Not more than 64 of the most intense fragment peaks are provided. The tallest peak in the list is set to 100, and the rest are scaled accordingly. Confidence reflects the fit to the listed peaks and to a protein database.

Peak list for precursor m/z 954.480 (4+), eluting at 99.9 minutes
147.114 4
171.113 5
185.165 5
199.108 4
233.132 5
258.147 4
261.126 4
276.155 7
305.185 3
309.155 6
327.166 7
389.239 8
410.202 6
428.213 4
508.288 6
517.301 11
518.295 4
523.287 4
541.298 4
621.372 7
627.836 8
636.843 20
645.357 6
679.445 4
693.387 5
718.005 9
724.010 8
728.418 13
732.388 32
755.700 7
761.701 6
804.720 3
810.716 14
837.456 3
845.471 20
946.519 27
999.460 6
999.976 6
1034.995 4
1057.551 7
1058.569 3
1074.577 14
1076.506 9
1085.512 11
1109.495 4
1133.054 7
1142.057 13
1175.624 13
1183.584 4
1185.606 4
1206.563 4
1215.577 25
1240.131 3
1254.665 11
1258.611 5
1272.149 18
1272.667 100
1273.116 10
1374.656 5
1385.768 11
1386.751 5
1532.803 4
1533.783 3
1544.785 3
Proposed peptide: VISHAISEH(+57.02)VEDAGVHSGDATLM(+15.99)LPTQTISQGAIEK 50%; else VISHAISEHVEDAGVH(+57.02)SGDATLM(+15.99)LPTQTISQGAIEK 10%
Positional isomers that this scan does not fully resolve.
Marked peaks, taking the likeliest candidate: 147.114 = y1, 171.113 = internal-PT-CO, 185.165 = a2, 199.108 = internal-PT, 233.132 = internal-LM(+15.99)-CO, 258.147 = y2-H2O, 261.126 = internal-LM(+15.99), 276.155 = y2, 309.155 = internal-PTQ-H2O, 327.166 = internal-PTQ, 389.239 = y3, 428.213 = internal-PTQT, 508.288 = b5, 517.301 = y5, 541.298 = internal-PTQTI, 621.372 = b6, 627.836 = y12-H2O(2+), 636.843 = y12(2+), 645.357 = y6, 693.387 = y13(2+), 724.010 = b21(3+), 732.388 = y7, 761.701 = b22(3+), 810.716 = b23(3+), 837.456 = b8, 845.471 = y8, 946.519 = y9, 999.460 = b19(2+), 1034.995 = b20(2+), 1057.551 = y10-NH3, 1074.577 = y10, 1076.506 = b21-H2O(2+), 1085.512 = b21(2+), 1133.054 = b22-H2O(2+), 1142.057 = b22(2+), 1175.624 = y11, 1185.606 = y23(2+), 1206.563 = b23-H2O(2+), 1215.577 = b23(2+), 1254.665 = y12-H2O, 1272.667 = y12, 1374.656 = b12, 1385.768 = y13, 1532.803 = y14

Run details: Source organism: Rattus norvegicus. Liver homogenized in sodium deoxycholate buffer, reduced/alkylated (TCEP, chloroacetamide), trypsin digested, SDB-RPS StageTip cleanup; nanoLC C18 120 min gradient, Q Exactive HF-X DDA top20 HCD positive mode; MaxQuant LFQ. Protease: trypsin. The experiment used HCD for fragmentation.